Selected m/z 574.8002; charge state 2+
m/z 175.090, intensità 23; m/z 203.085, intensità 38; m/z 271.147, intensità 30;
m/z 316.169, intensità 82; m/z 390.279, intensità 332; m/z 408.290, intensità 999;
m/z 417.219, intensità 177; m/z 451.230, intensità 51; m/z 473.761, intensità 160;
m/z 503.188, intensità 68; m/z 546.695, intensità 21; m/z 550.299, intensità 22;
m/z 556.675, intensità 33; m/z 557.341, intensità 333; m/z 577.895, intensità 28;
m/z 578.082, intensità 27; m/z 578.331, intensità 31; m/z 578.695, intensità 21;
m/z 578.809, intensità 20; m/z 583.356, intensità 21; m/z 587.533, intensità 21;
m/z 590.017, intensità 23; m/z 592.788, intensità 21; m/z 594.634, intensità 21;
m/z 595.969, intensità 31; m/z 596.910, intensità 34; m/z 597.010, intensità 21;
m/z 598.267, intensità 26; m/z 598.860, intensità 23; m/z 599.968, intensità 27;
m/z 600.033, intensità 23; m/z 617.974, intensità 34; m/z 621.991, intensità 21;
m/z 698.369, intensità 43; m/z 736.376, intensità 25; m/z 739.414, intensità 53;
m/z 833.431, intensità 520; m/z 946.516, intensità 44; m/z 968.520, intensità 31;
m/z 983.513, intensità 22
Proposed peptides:
- AMLPWVREF (prob. 99%)
Modified residues: none
Mass error: +0.9 ppm
Intensity explained: 34%
Protein: Inositol oxygenase (MIOX, Q9UGB7)
Protein positions: 241-249
Measured neutral mass: 1147.586 Da
Order not fixed by the main ion series: A1-M2, R7-E8
Peak labels: 451.230 y3; 550.299 y4; 736.376 y5; 833.431 y6; 417.219 y6++; 946.516 y7; 473.761 y7++; 203.085 b2; 316.169 b3; 698.369 b6; 983.513 b8; 175.090 a2

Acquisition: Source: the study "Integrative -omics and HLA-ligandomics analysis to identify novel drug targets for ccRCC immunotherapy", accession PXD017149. The sample was prepared from Homo sapiens. Experimental condition: material: non-tumor kidney tissue; clinical group: non-tumor tissue of ccRCC patient. Digestion protocol: none (no protease). Fragmentation: CID; instrument: LTQ Orbitrap.